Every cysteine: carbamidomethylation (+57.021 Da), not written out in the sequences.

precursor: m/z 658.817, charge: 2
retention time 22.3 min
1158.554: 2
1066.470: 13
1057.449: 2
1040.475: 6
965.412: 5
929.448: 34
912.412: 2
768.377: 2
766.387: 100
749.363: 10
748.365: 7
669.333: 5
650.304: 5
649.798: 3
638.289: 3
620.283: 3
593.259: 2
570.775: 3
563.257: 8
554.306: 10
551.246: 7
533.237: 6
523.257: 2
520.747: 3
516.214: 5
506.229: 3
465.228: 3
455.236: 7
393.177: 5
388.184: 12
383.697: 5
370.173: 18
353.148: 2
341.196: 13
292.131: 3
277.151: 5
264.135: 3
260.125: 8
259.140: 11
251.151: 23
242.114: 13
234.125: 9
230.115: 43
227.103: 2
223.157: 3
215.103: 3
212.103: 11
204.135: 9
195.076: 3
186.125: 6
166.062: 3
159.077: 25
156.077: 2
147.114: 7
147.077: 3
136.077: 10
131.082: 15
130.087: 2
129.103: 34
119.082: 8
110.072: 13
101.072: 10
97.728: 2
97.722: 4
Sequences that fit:
1. SATQYPDVNHGK (confident)
Mods: none; Molecular formula: C56H85N17O20; Theoretical neutral mass: 1315.6157 Da; Bonds covered: 10 of 11; From protein: Malate dehydrogenase, cytoplasmic (NEMVEDRAFT_v1g185681, A7S4V3); Residues: 188-199; Species: Nematostella vectensis; Observed mass: 1315.619 Da; Specificity: one end was not made by the enzyme; Residues the ladder does not order: S1-A2
What each peak is: Q immonium = 101.072; H immonium = 110.072; y1-H2O = 129.103; y1-NH3 = 130.087; a2 = 131.082; Y immonium = 136.077; y1 = 147.114; b2 = 159.077; y2-H2O = 186.125; y2 = 204.135; internal-TQ-H2O = 212.103; internal-DV = 215.103; internal-TQ = 230.115; b3-H2O = 242.114; b3 = 260.125; internal-QY-CO = 264.135; internal-QY = 292.131; y3 = 341.196; b4-H2O = 370.173; y7++ = 383.697; b4 = 388.184; internal-TQY = 393.177; y4 = 455.236; y8++ = 465.228; y9-NH3++ = 520.747; a5 = 523.257; b5-H2O = 533.237; b5 = 551.246; y5 = 554.306; internal-PDVNH = 563.257; y10-H2O++ = 570.775; internal-PDVNHG = 620.283; prec-NH3++ = 650.304; y6 = 669.333; y7-NH3 = 749.363; y7 = 766.387; y8 = 929.448; y9-NH3 = 1040.475; y10 = 1158.554

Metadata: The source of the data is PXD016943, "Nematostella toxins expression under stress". The sample was obtained from Nematostella vectensis. The sample was digested using trypsin. MS2 spectra: HCD, acquired on Q Exactive.